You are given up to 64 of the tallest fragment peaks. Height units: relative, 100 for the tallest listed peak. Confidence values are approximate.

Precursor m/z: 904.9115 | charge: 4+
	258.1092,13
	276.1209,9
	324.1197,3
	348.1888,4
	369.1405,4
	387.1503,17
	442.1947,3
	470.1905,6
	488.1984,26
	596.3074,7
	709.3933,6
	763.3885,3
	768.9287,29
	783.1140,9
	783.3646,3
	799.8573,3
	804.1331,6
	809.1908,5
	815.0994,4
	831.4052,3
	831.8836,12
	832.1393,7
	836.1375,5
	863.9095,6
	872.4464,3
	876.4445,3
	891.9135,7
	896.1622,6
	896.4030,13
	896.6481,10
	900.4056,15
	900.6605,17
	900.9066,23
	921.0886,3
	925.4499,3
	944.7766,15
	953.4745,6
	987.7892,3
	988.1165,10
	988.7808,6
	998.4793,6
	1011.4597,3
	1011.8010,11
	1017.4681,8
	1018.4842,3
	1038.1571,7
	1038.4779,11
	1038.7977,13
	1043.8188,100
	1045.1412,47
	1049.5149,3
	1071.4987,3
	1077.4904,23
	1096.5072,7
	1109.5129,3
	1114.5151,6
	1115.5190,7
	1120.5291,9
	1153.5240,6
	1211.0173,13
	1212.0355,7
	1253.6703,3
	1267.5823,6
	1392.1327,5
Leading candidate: [Acetyl]-SEQTPAEAGAAGAREDAC[Carbamidomethyl]RDYQSSLEDLTFNSK (good)
Chemical formula: C148H230N44O60S | Calculated monoisotopic mass: 3615.6020 Da | Matched intensity: 48% | Cleavages seen: 11 of 32 | Species: Homo sapiens
Assigned peaks: 1043.82 = y29 3+; 488.20 = b4; 1077.49 = y30 3+; 900.91 = parent-NH3 4+ iso1; 387.15 = b3; 900.66 = parent-NH3 4+; 900.41 = parent-H2O 4+; 944.78 = y26 3+; 258.11 = int(EQ); 1011.80 = y28 3+ iso1; 1017.47 = y17 2+; 596.31 = y5; 470.19 = b4-H2O; 709.39 = y6; 953.47 = y8; 369.14 = b3-H2O; 348.19 = y3; 921.09 = y25 3+; 1049.51 = y9-NH3; 1011.46 = y28 3+; 987.79 = y27 3+

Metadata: Organism of origin: Homo sapiens. The sample: strain: U2OS; treatment: untreated; time: 0 h; extract: His10-SUMO-2 conjugate purification (denaturing). The sample was digested using trypsin. Ions fragmented via HCD.